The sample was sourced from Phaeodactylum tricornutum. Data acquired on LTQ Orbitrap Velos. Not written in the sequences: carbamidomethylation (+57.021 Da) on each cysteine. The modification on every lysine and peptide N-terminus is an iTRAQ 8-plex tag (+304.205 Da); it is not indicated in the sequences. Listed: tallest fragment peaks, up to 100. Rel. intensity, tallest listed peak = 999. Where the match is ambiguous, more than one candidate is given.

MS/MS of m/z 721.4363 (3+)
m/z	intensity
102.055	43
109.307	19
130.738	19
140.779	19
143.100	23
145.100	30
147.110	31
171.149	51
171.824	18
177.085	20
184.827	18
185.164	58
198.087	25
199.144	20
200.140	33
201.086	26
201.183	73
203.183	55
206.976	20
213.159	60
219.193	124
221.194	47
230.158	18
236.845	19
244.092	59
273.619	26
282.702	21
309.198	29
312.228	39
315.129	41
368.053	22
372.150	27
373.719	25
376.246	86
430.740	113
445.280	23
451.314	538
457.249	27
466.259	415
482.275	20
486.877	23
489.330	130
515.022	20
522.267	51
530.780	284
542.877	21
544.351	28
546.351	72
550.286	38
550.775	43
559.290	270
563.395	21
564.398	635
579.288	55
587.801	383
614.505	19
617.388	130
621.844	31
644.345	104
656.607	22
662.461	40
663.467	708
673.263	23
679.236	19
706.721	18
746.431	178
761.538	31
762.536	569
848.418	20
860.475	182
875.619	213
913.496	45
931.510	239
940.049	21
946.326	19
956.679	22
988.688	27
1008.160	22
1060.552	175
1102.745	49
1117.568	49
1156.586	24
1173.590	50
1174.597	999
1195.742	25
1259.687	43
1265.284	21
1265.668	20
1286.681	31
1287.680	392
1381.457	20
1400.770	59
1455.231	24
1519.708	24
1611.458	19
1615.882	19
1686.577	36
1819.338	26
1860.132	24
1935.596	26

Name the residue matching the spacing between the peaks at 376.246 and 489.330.
Measured gap 113.084 versus residue mass 113.084: a match to leucine or isoleucine (L/I).

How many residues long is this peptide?
A total of 16 residues.

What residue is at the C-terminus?
Lysine, i.e. K.

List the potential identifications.
ALGAENAEGGLLVVIK
Confidence in the match: 99%

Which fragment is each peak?
y1 = 451.314; y2 = 564.398; y2++ = 282.702; y3 = 663.467; y4 = 762.536; y5 = 875.619; y6 = 988.688; y8 = 1102.745; b1 = 376.246; b2 = 489.330; b3 = 546.351; b4 = 617.388; b5 = 746.431; b6 = 860.475; b7 = 931.510; b8 = 1060.552; b9 = 1117.568; b10 = 1174.597; b11 = 1287.680; b12 = 1400.770; b7-H2O = 913.496; b10-H2O = 1156.586; a11 = 1259.687; VV-CO internal = 171.149; LV-CO internal = 185.164; VV internal = 199.144; AE internal = 201.086; LV internal = 213.159; EN internal = 244.092; LVV internal = 312.228; AEN internal = 315.129; GAEN internal = 372.150; imm. E = 102.055

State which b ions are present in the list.
b1, b2, b3, b4, b5, b6, b7, b8, b9, b10, b11 and b12.

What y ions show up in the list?
y1, y2, y3, y4, y5, y6 and y8.